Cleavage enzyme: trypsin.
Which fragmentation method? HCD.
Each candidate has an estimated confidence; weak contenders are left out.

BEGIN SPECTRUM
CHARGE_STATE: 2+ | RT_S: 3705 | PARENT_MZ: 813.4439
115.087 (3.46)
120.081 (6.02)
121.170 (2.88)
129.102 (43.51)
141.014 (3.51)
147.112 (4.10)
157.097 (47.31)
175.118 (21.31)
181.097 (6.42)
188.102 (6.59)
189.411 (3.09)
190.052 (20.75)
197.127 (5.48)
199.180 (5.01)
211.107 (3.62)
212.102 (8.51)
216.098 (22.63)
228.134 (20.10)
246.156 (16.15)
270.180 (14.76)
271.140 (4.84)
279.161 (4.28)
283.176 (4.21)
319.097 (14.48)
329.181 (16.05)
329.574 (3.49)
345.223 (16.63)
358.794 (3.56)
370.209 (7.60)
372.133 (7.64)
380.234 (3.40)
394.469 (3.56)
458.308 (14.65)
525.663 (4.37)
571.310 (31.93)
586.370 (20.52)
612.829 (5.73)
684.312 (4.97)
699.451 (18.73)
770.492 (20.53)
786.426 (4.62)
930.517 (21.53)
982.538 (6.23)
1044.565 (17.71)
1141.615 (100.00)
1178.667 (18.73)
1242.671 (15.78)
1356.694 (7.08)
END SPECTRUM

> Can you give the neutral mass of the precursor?
1624.873 Da [(m/z − 1.00728) × 2].

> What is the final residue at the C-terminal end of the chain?
Arginine, R.

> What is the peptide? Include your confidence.
  (carb)-ILNTPNC(cam)ALQIVAR (99%)

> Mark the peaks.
[(175.12, "y1"), (246.16, "y2"), (345.22, "y3"), (458.31, "y4"), (586.37, "y5"), (699.45, "y6"), (770.49, "y7"), (930.52, "y8"), (1044.57, "y9"), (1141.62, "y10"), (571.31, "y10^2+"), (1242.67, "y11"), (1356.69, "y12"), (157.10, "b1"), (270.18, "b2"), (612.83, "y11-H2O^2+"), (129.10, "a1"), (188.10, "int NT-CO"), (212.10, "int PN"), (216.10, "int NT"), (228.13, "int LN"), (329.18, "int LNT"), (372.13, "int PNC(cam)"), (684.31, "int PNC(cam)ALQ")]

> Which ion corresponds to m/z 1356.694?
The peak at m/z 1356.694 is y12: the last 12 residues (NTPNCALQIVAR), charge 1+.

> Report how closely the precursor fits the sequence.
The expected m/z is 813.4432, making the error +0.8 ppm.

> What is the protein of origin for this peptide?
Stromal cell-derived factor 1 (CXCL12, P48061), residues 49 to 62.